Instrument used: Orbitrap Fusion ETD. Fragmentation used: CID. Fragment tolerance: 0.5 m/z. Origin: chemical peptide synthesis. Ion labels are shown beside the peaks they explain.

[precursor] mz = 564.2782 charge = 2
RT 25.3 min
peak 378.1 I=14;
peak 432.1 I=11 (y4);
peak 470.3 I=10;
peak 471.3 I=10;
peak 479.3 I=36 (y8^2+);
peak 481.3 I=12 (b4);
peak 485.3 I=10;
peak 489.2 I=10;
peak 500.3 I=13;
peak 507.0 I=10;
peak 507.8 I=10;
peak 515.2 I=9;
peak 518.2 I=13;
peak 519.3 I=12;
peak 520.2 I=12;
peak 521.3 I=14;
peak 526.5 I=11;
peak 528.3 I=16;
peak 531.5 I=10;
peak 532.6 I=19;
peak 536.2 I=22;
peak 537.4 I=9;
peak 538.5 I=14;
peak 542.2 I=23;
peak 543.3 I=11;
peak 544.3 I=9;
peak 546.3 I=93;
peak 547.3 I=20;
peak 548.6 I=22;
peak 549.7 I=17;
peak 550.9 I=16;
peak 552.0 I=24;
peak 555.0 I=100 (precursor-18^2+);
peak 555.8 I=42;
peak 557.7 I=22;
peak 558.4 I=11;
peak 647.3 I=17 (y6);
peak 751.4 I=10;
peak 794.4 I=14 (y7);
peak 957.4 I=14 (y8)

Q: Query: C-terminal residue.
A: R (arginine).

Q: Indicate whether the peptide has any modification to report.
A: No reportable modification.

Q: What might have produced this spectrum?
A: {"AVYFSQAEGR": "very high"}